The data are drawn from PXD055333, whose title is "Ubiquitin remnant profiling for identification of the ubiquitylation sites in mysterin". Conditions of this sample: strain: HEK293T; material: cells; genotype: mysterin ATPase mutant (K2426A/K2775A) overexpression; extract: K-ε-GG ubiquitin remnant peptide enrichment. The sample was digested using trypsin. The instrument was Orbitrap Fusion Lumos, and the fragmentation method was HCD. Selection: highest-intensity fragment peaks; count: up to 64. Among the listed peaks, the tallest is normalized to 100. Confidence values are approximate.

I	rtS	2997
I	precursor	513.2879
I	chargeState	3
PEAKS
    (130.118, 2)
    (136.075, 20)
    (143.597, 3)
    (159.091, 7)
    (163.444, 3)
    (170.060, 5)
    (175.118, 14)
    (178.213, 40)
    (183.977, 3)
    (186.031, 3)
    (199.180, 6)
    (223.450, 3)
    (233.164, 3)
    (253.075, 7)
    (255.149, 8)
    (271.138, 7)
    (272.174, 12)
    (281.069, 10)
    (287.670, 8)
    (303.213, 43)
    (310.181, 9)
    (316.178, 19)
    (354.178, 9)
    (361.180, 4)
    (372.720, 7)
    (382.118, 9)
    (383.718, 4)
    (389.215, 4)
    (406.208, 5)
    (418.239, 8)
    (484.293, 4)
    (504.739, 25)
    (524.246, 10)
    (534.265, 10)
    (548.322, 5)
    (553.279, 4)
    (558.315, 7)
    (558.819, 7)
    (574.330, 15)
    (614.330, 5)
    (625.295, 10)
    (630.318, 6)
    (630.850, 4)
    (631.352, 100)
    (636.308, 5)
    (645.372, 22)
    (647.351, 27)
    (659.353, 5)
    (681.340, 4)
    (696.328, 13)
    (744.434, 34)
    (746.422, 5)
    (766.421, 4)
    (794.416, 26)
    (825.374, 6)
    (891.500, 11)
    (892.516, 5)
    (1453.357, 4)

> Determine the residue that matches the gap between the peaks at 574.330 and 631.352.
The distance between the peaks is 57.022, which fits the residue mass of glycine (G), 57.021.

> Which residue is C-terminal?
R (arginine).

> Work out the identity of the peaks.
175.118 [y1+ +R], 303.213 [y2+ +K], 418.239 [y3+ +D], 574.330 [y5+ +GV], 287.670 [y5++], 631.352 [y6+ +G], 316.178 [y6++], 744.434 [y7+ +L], 372.720 [y7++], 891.500 [y8+ +F], 406.208 [b2+ +YK(gg)], 534.265 [b3+ +Q], 647.351 [b4+ +I], 794.416 [b5+ +F], 143.597 [y2-NH3++], 614.330 [y6-NH3+], 558.315 [y10-NH3++], 630.318 [b4-NH3+], 766.421 [a5+], 389.215 [internal-QIF], 136.075 [imm Y], 558.819 [y10-NH3++ 13C]

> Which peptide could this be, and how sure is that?
YK(gg)QIFLGGVDKR
Conf.: almost certain

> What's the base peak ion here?
m/z 631.352: y6+, the last 6 residues (GGVDKR), charge 1+.